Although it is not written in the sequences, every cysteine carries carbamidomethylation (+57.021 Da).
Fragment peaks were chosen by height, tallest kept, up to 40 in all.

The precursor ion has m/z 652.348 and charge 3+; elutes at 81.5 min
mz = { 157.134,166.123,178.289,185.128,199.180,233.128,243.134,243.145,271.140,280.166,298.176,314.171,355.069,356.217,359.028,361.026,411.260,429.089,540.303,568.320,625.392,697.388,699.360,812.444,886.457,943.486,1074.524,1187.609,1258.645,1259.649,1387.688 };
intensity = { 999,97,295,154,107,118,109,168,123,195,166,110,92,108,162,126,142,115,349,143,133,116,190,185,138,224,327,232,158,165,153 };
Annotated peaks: 568.320 y5, 699.360 y6, 812.444 y7, 943.486 y8, 1074.524 y9, 1187.609 y10, 1258.645 y11, 185.128 b2, 697.388 b8, 157.134 a2, 243.134 LE internal, 271.140 GGGV internal, 314.171 LEA internal, 1259.649 y11 iso1
Interpretation: AIGGGVLEALMMLMHQGVK [0.90]
Formula: C85H147N23O23S3 | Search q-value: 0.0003 | From protein: Uncharacterized protein YqeB (yqeB, Q46808) | Location: 514-532 | Protein's organism: Escherichia coli | Measured neutral mass: 1954.022 Da

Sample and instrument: The material is from Escherichia coli. The sample: run type: fraction series; strain: K12; material: affinity pull-down eluate from cell lysate; genotype: SPA-tagged yacL; treatment: anti-FLAG pull-down, bait YacL; extract: sulfo-SDA crosslinked tryptic peptides, peptide size exclusion fraction; fraction: SEC fraction 07. Cleavage enzyme: trypsin. Instrument for these spectra: Orbitrap Fusion Lumos.